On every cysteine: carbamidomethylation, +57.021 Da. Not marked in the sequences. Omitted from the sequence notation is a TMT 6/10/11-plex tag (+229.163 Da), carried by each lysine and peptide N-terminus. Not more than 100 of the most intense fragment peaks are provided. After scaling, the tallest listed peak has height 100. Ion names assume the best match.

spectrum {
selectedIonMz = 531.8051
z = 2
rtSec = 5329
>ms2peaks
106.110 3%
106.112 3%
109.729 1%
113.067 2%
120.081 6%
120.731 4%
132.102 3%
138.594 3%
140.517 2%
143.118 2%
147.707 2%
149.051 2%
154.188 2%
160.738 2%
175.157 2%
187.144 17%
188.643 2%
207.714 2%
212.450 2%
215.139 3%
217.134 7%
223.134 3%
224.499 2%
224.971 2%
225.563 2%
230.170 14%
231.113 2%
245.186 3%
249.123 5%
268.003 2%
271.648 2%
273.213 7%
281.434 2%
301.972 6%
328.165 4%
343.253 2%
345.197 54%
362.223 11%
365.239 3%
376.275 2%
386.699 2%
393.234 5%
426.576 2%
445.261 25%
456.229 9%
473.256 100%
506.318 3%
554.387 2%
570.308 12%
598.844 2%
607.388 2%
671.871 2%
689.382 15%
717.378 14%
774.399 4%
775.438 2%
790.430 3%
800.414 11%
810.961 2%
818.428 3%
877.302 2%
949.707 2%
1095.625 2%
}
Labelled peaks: imm. F = 120.081, y1 = 132.102, internal-TI-28 = 187.144, internal-TI = 215.139, tag ion = 230.170, internal-FT-18 = 231.113, y2 = 245.186, internal-FT = 249.123, b1 = 345.197, a2 = 445.261, b2-17 = 456.229, b2 = 473.256, b3 = 570.308, a4 = 689.382, b4 = 717.378, a5 = 790.430, b5-18 = 800.414, b5 = 818.428
Candidate peptides: {"DQPFTIL": "confident, 98%"}
Elemental formula: C47[13C]4H80N9[15N]O14 | Theoretical neutral mass: 1061.5960 Da | Mass error: -0.3 ppm | Bonds covered: 6 of 6 | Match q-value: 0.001 | Organism: Drosophila melanogaster | Observed mass: 1061.596 Da

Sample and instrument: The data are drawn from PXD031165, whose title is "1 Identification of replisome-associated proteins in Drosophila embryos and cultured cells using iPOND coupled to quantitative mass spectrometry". Material from Drosophila melanogaster was analysed. Sample conditions: material: whole embryos; time: 3-5 h after egg laying (post-MZT); extract: iPOND streptavidin pull-down of EdU-labelled nascent chromatin; multiplexed conditions: EdU pulse and thymidine chase replicates. Digestion: trypsin. Ion dissociation was performed by HCD.